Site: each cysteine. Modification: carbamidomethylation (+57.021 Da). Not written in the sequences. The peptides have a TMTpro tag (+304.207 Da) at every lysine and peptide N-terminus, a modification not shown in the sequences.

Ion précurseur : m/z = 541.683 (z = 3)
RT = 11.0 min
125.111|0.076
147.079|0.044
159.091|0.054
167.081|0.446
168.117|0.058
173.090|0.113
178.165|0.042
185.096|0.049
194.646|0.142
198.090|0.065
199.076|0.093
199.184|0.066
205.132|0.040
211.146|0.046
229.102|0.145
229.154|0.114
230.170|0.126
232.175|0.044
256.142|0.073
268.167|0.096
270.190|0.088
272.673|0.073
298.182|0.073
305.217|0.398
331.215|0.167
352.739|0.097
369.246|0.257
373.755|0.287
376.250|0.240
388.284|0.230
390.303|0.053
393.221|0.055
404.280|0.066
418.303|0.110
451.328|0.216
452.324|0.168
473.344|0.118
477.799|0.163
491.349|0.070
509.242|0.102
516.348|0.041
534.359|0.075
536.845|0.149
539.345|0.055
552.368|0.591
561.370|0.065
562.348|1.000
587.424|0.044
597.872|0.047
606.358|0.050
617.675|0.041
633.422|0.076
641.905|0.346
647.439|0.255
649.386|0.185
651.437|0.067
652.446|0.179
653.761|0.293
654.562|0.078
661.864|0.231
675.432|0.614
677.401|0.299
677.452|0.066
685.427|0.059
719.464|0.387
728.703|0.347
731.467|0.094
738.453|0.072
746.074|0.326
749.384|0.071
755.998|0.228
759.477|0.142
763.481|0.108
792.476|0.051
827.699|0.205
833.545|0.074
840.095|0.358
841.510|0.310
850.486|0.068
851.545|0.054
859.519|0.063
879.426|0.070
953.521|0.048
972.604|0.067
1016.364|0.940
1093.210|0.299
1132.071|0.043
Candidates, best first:
#1 LSGLPSLVTK - secure
PTMs: only the fixed ones; Formula: C62[13C]14H133N13[15N]4O20; Calculated mass: 1622.0264 Da; Explained intensity: 28%; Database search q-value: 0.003; From protein: Peroxisomal acyl-coenzyme A oxidase 2 (ACOX2, Q99424); Position in protein: 420-429; Protein's organism: Homo sapiens; Order taken from the database: S2-G3
Labelled peaks:
b3	562.348
b4	675.432
y2	552.368
b6-H2O	841.510
y4-H2O 2+	373.755
a4	647.439
y1	451.328
b1	418.303
int(GLP)	268.167
y3-H2O	633.422
a3	534.359
y5-H2O	833.545
y3	651.437
b7	972.604
b6	859.519
y5	851.545
a1	390.303

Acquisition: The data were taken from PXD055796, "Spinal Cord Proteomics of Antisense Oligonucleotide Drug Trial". The sample was sourced from Homo sapiens. The sample: run type: fraction series; material: spinal cord tissue; extract: high-pH reversed-phase peptide fraction; fraction: 43. Proteins were digested with trypsin. Data were collected with HCD fragmentation on Orbitrap Astral.